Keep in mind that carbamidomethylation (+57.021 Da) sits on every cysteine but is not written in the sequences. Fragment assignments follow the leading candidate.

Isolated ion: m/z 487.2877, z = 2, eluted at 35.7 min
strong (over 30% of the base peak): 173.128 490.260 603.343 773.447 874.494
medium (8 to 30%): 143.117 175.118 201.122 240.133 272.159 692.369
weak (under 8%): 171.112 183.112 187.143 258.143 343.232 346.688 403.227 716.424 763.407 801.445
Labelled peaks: 143.117: int GL-CO, 171.112: int GL, 173.128: a2, 175.118: y1, 183.112: b2-H2O, 201.122: b2, 240.133: b3-H2O, 258.143: b3, 272.159: int TGL, 403.227: y3, 490.260: y4, 603.343: y5, 716.424: y6, 773.447: y7, 874.494: y8
Best match: VTGLLSVER (confidence 99%)
Elemental formula: C42H76N12O14
Bonds covered: 7 of 8
Measured neutral mass: 972.561 Da
Order not fixed by the main ion series: V7-E8

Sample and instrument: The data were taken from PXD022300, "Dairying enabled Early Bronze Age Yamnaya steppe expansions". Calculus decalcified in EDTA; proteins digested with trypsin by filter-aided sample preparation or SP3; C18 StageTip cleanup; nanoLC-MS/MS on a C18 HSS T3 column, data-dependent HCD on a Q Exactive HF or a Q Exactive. Peptides were produced with trypsin as the protease. The measurements were made on Q Exactive HF.